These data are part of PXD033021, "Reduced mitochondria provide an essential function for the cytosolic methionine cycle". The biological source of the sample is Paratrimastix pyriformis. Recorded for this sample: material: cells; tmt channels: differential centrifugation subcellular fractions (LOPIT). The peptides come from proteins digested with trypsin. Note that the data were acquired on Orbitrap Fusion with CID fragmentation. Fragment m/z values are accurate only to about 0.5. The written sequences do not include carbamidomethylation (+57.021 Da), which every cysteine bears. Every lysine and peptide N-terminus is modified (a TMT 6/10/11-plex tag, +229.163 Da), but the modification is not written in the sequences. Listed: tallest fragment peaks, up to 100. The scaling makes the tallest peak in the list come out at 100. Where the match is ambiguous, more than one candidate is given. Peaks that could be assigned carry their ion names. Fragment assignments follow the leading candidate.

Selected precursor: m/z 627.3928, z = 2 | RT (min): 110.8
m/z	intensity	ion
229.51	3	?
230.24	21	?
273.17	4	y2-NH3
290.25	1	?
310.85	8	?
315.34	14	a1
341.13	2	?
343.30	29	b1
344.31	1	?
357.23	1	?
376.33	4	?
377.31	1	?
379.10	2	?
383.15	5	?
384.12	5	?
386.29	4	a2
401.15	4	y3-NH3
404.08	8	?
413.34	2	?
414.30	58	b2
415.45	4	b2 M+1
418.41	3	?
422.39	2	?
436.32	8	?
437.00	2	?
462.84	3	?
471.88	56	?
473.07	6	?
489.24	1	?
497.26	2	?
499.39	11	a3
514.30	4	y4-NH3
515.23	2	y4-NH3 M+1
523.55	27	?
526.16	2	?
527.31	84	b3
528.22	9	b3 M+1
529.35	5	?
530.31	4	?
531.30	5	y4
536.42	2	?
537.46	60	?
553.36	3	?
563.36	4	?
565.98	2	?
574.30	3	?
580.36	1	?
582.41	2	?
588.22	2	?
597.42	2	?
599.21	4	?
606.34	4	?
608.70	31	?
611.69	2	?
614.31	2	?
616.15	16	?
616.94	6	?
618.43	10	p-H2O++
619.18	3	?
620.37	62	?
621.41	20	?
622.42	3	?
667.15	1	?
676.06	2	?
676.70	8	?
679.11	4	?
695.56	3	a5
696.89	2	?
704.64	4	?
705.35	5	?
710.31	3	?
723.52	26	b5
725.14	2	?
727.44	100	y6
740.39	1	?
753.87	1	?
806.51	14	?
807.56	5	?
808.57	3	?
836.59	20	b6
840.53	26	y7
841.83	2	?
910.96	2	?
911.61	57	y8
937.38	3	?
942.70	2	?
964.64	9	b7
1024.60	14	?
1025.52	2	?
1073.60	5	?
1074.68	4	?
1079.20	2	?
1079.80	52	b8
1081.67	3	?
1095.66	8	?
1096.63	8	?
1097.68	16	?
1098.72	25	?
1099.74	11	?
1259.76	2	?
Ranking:
1) LAIPVIQDR (0.99)
Mods: only the fixed ones | Theoretical neutral mass: 1252.7706 Da | Precursor error: +0.3 ppm | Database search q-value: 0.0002 | Protein's organism: Paratrimastix pyriformis | Observed mass: 1252.771 Da | Stretches of unproven order: P4-V5